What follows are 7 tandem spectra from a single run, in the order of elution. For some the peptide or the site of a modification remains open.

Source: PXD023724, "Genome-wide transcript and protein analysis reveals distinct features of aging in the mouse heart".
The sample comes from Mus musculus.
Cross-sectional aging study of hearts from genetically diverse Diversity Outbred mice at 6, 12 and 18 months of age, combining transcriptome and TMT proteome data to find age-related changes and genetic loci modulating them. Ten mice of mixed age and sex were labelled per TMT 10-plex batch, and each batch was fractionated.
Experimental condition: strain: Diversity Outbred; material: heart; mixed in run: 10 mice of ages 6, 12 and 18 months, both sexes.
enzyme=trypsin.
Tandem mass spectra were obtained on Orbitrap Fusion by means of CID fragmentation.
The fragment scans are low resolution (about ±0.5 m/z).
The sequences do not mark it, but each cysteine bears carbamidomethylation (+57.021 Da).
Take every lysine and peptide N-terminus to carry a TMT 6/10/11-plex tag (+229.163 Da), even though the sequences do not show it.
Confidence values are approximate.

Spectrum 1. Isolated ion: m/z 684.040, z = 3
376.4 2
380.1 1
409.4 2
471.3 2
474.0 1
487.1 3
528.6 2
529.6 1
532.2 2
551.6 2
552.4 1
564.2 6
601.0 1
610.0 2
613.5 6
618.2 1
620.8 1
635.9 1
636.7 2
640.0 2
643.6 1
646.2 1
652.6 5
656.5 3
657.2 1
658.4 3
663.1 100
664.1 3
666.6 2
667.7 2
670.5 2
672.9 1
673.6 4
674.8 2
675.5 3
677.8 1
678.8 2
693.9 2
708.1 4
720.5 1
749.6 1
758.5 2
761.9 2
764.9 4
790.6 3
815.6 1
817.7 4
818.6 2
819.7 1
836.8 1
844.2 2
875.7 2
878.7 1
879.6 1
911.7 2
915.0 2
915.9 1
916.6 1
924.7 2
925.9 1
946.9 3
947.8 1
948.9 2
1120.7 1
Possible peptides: {"AGIGPPSDASNPVLM(ox)K with a sodium ion in place of a proton (+21.982 Da); the site is not settled": "unlikely, 35%"}
Interpreted peaks: 610.0 [b11^2] | 658.4 [b12^2] | 708.1 [b13^2] | 761.9 [y12^2] | 790.6 [y13^2]

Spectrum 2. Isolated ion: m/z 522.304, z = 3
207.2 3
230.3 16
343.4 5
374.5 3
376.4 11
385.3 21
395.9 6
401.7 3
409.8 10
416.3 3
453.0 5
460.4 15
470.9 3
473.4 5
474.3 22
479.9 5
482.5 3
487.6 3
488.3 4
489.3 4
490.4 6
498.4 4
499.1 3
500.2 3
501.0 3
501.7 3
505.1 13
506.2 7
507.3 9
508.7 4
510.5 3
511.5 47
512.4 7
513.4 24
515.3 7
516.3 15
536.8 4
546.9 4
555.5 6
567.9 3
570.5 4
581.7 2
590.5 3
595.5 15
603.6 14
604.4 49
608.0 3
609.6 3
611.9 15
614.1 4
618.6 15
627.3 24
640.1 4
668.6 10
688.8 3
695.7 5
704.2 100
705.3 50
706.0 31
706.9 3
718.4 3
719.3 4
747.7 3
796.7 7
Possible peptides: {"ILNPEEIEK with a sodium ion in place of a proton (+21.982 Da); the site is not settled": "possible, 40%"}
Interpreted peaks: 343.4 [b1] | 376.4 [y1] | 409.8 [b5^2] | 474.3 [b6^2] | 570.5 [b3] | 595.5 [b8^2] | 611.9 [y8^2] | 618.6 [y3] | 747.7 [y4]

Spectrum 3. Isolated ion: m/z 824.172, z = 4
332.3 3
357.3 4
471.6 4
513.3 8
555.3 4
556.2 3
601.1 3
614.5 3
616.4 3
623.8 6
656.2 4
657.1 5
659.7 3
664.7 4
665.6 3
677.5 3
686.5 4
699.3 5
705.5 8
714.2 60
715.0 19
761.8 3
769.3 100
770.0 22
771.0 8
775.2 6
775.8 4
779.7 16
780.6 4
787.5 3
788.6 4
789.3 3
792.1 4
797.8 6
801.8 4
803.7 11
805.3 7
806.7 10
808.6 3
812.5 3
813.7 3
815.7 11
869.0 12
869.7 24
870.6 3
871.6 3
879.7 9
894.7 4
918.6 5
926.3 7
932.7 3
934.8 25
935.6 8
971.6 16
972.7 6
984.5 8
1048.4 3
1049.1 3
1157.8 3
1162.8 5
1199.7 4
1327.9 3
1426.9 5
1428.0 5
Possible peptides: {"EAALNN(deam)QPMQVMAEPSNEPAPALFHK": "possible, 40%", "EAALN(deam)NQPMQVMAEPSNEPAPALFHK": "unlikely, 35%", "EAALNNQ(deam)PMQVMAEPSNEPAPALFHK": "unlikely, 10%"}
Positional isomers that this scan does not fully resolve.
Source protein: Histone-lysine N-methyltransferase Smyd1 (Smyd1, P97443)
Interpreted peaks, assuming the first: 513.3 [y2] | 614.5 [b4] | 714.2 [b11^2] | 769.3 [y12^2 or y19-H2O^3] | 779.7 [b12^2] | 869.0 [y14^2] | 879.7 [b14^2] | 934.8 [y15^2] | 971.6 [b16^2 or b7] | 1199.7 [b9]

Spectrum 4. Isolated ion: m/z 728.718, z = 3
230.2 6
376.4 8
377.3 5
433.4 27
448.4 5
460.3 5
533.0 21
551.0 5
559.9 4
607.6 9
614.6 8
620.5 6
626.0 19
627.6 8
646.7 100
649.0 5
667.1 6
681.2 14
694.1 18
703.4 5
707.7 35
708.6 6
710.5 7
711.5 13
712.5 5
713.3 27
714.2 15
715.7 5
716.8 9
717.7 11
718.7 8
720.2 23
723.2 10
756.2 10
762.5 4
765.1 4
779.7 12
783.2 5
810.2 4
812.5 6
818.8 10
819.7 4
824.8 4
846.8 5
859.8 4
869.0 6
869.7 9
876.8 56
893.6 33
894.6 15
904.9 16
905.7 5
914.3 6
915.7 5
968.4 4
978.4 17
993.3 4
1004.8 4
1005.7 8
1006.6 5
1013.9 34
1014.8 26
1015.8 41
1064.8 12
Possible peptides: unidentified

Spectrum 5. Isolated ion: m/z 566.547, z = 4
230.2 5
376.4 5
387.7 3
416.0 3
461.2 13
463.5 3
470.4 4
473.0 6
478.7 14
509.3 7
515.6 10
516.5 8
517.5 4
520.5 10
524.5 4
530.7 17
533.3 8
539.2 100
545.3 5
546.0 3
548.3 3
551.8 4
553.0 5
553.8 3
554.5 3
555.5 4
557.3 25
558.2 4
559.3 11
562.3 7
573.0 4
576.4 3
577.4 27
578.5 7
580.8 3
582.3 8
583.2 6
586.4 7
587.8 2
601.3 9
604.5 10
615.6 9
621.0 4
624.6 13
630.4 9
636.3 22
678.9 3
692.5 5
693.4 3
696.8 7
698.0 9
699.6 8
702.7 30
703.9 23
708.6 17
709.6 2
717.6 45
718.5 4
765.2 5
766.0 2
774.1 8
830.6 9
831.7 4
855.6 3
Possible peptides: no peptide assigned

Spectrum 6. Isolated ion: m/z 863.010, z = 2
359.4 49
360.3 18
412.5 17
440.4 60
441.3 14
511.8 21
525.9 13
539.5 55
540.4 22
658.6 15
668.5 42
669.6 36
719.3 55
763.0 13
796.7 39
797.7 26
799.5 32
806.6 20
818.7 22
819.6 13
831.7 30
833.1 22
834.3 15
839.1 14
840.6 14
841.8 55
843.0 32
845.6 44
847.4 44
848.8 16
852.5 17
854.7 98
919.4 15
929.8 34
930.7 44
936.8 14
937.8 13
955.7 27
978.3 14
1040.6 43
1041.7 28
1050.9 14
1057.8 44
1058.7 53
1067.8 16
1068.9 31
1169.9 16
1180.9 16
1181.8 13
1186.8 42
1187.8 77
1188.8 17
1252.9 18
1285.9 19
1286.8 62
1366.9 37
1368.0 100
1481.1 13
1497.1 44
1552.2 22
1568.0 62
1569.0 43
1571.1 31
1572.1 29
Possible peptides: {"PLVEQGTILADIAR": "confident, 99%"}
Monoisotopic mass: 1724.0035 Da
Interpreted peaks: 359.4 [y3] | 412.5 [a2] | 440.4 [b2] | 441.3 [b2 13C] | 539.5 [b3] | 540.4 [b3 13C] | 658.6 [y6] | 668.5 [b4] | 796.7 [b5] | 797.7 [b5 13C] | 929.8 [y9] | 936.8 [b7-H2O] | 1057.8 [y10] | 1067.8 [b8] | 1180.9 [b9] | 1181.8 [b9 13C] | 1186.8 [y11] | 1285.9 [y12] | 1366.9 [b11]

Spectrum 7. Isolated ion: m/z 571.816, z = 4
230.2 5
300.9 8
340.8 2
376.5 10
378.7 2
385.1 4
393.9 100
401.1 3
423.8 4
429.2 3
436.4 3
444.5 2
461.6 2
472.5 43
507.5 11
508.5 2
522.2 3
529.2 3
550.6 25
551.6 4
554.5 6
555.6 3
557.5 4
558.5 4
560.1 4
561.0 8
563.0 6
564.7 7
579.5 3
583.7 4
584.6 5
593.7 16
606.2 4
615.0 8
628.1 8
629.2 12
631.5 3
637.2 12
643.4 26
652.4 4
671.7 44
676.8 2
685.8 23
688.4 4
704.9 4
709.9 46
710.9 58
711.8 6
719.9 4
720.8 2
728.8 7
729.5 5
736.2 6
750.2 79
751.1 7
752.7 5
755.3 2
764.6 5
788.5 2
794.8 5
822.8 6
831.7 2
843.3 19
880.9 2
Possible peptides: unassigned